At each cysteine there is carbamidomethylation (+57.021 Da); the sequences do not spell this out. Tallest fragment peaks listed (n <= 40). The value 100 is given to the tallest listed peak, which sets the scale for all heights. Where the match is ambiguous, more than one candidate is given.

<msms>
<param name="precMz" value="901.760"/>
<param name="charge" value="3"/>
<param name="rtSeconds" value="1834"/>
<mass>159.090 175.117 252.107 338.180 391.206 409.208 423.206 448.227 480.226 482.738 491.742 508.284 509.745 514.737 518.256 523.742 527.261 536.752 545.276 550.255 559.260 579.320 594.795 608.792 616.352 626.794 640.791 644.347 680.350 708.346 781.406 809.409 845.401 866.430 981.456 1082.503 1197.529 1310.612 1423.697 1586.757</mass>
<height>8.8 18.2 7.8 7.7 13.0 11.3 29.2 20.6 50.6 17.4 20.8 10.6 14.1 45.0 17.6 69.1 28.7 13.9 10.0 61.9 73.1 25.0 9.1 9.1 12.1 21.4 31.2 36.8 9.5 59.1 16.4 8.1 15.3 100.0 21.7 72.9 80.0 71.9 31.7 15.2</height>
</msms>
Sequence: RM[Oxidation]AGIYHNSAYIIDTDGTEAGLYR (confident, 99%)
PTMs: oxidation on M2
Calculated mass: 2702.2759 Da
Protein match: Nitrilase/cyanide hydratase and apolipoprotein N-acyltransferase (Fjoh_3416, A5FEE2)
Location: 94-117
Species: Flavobacterium johnsoniae
Precursor neutral mass: 2702.258 Da
Fragment matches: {"175.117": "y1", "252.107": "HN internal", "338.180": "y2", "423.206": "b7++", "480.226": "b8++", "508.284": "y4", "514.737": "b9-H2O++", "523.742": "b9++", "550.255": "b10-H2O++", "559.260": "b10++", "579.320": "y5", "640.791": "b11++", "644.347": "b6-CH4SO", "680.350": "a6", "708.346": "b6", "781.406": "b7-CH4SO", "809.409": "y7", "845.401": "b7", "866.430": "y8", "981.456": "y9", "1082.503": "y10", "1197.529": "y11", "1310.612": "y12", "1423.697": "y13", "1586.757": "y14"}

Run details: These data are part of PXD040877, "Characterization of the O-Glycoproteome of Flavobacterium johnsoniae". Material from Flavobacterium johnsoniae UW101 was analysed. The protease used was trypsin. These spectra were measured on Orbitrap Fusion Lumos.